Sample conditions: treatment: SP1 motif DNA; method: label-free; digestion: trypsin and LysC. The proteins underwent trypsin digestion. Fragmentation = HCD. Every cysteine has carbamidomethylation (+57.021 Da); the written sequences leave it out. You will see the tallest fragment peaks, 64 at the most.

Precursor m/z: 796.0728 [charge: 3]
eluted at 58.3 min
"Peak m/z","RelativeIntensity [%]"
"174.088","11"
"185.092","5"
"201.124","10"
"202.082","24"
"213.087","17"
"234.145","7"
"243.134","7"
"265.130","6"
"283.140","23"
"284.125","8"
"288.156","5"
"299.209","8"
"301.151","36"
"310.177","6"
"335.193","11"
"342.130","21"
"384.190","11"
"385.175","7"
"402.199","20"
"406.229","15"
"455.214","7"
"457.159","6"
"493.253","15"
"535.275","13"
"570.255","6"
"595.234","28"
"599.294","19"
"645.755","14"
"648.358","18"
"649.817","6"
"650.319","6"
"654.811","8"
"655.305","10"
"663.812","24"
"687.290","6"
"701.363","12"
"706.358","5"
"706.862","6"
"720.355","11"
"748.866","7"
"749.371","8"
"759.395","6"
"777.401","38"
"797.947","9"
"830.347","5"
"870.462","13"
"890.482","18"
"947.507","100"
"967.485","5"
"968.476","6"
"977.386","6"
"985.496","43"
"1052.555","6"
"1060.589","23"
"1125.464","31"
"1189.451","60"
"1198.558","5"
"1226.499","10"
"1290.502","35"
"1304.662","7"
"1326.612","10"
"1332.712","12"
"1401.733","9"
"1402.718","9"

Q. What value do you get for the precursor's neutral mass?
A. 2385.197 Da. Working: subtract the proton mass 1.00728 from the m/z, then multiply by 3.

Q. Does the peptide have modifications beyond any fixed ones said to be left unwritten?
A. None.

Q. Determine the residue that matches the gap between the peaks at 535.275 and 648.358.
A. Observed difference: 113.083. Matching residue: leucine or isoleucine (L/I). Residue mass: 113.084.

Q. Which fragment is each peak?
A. 947.507 (y9) | 985.496 (b9) | 777.401 (y7) | 663.812 (b12++) | 1060.589 (y10) | 342.130 (int(PDE)) | 599.294 (b11++) | 890.482 (y8) | 648.358 (y6) | 213.087 (int(DP)) | 406.229 (y4) | 493.253 (b9++) | 870.462 (b8) | 535.275 (y5) | 701.363 (y13++) | 720.355 (b13++) | 335.193 (y3) | 1326.612 (b12) | 655.305 (b12-NH3++) | 654.811 (b12-H2O++) | 299.209 (b3) | 749.371 (b14++ iso1) | 748.866 (b14++) | 1304.662 (y12) | 243.134 (int(EI)) | 455.214 (int(PDEI)) | 234.145 (y2) | 759.395 (y7-H2O) | 457.159 (int(DPDE)) | 968.476 (b9-NH3) | 185.092 (int(DP-CO)) | 967.485 (b9-H2O)

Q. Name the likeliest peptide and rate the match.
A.
* KAVKEEGQDPDEIGIELEATSK 99%

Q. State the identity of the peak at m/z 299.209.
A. At m/z 299.209 the ion is b3, which denotes the first 3 residues (KAV), charge 1+.

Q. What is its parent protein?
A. Scaffold attachment factor B2 (SAFB2, Q14151), residues 62 to 83.